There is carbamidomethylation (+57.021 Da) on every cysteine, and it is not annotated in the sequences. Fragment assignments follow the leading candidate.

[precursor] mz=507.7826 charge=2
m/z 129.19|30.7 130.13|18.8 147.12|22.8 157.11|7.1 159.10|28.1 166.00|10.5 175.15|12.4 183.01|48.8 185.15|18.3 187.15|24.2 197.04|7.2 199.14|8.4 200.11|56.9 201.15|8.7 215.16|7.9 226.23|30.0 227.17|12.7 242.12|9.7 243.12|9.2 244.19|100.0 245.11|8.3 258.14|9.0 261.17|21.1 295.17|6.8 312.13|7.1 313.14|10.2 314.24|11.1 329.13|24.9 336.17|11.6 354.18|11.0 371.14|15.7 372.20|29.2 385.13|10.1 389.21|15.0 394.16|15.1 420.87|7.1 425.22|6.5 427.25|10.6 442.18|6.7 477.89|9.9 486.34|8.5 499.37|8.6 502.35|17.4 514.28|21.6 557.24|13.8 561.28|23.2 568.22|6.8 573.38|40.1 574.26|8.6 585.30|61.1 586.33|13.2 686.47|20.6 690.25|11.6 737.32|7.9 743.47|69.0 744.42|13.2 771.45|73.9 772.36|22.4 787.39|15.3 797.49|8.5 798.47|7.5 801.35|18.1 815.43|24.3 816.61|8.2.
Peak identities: 147.12 -> y1; 261.17 -> y2; 389.21 -> y3; 502.35 -> y4; 573.38 -> y5; 686.47 -> y6; 815.43 -> y7; 200.11 -> b2; 329.13 -> b3; 442.18 -> b4; 129.19 -> y1-18; 244.19 -> y2-17; 372.20 -> y3-17; 797.49 -> y7-18; 183.01 -> b2-17; 312.13 -> b3-17; 425.22 -> b4-17; 737.32 -> b7-17; 574.26 -> y5+i; 816.61 -> y7+i
Best hit: AQEIALQNK (0.99)
Elemental formula: C43H75N13O15 | Error: +0.1 ppm | Backbone bonds with an ion: 7 of 8 | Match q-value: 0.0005 | From protein: Carboxyl transferase domain protein (MSMEG_4717, A0R1D9) | Residues: 114-122 | Organism: Mycolicibacterium smegmatis | Observed mass: 1013.551 Da

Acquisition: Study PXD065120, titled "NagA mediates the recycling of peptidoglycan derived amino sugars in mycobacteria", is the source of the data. Sampled organism(s): Mycolicibacterium smegmatis. Sample conditions: material: whole cells; medium: Middlebrook 7H9; time: mid-exponential phase (OD600 0.8); genotype: nagA deletion mutant. The proteins had been digested by trypsin. The spectra were recorded on Orbitrap Fusion. The fragment scans are low resolution (about ±0.5 m/z).